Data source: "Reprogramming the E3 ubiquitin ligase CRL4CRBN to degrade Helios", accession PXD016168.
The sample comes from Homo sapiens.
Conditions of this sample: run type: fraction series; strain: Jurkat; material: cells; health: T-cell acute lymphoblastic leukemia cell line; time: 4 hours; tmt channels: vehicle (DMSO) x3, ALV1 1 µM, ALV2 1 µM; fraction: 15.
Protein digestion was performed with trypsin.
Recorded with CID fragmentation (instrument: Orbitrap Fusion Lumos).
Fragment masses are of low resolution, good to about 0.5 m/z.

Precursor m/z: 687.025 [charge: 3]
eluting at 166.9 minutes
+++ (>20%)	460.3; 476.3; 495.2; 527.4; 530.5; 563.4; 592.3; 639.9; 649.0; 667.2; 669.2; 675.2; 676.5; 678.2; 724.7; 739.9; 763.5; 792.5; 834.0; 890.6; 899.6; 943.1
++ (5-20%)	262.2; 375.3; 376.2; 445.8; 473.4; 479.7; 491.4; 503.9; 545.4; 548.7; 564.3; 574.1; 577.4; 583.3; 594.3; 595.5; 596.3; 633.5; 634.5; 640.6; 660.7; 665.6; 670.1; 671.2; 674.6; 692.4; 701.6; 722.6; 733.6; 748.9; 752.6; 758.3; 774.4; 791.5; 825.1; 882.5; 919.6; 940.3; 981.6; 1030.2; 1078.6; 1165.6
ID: (+229.16)-YITDC(+57.02)VDSLSLSTLSR
Probability: 99%
Mods: a TMT 6/10/11-plex tag on the N-terminus and carbamidomethylation on C5 | Chemical formula: C85[13C]4H148N21[15N]O31S | Monoisotopic mass: 2058.0506 Da | Explained intensity: 58% | Bond coverage: 12 of 15 | From protein: Zinc finger MYND domain-containing protein 10 (ZMYND10, O75800) | Residues: 193-208 | Species: Homo sapiens | Order not shown by the fragments: I2-D4, D7-S8
Assignments:
mz,ion
262.2,y2
375.3,y3
476.3,y4
563.4,y5
564.3,y5 M+1
583.3,b8-H2O 2+
592.3,b8 2+
639.9,b9-H2O 2+
649.0,b9 2+
669.2,y12 2+
676.5,y6
692.4,b10 2+
722.6,b4
739.9,b11-H2O 2+
748.9,b11 2+
763.5,y7
792.5,b12 2+
834.0,y15 2+
882.5,b5
890.6,b14-H2O 2+
899.6,b14 2+
943.1,b15 2+
981.6,b6
1078.6,y10
1165.6,b8-H2O